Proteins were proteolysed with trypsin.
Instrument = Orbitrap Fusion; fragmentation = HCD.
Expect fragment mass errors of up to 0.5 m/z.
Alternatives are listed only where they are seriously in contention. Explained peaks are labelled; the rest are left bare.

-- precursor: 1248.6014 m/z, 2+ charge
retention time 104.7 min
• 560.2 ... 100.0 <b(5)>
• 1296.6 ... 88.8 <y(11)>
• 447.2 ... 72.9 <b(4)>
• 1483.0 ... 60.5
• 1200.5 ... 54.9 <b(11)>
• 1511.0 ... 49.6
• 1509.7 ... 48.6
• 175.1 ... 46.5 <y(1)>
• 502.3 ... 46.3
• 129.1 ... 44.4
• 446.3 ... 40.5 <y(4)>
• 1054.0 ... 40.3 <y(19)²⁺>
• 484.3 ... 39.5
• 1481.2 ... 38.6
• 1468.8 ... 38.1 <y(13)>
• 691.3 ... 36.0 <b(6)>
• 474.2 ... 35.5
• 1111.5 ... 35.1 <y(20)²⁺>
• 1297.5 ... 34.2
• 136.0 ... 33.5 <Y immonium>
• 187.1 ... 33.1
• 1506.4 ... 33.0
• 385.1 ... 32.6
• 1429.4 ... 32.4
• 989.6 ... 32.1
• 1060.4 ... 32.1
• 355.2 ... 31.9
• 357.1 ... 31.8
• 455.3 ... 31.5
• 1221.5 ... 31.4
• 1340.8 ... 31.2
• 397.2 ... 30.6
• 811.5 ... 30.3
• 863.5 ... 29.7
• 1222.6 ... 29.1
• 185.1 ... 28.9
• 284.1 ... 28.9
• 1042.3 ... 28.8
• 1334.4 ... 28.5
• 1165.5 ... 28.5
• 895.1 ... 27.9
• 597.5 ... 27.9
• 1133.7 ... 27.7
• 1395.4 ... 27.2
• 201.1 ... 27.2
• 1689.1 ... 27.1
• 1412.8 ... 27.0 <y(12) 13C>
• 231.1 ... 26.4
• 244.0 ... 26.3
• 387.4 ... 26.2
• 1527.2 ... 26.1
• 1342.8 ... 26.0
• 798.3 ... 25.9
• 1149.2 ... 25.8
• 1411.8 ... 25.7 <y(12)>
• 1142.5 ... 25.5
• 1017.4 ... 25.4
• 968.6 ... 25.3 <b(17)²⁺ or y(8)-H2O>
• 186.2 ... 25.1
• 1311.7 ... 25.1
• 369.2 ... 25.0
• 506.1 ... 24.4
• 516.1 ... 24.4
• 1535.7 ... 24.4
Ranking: {"[Formyl]-FVDGLMIHSGDPVNYYVDTAVR": 0.90}
PTMs: formylation on the N-terminus
Calculated monoisotopic mass: 2495.1791 Da
Precursor mass error: +3.7 ppm
Backbone bonds with an ion: 10 of 21
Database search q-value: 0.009
Source protein: Small ribosomal subunit protein uS3 (Rps3, P62908)
Organism: Mus musculus
Order taken from the database: F1-V2, I7-S9, P12-D18, T19-V21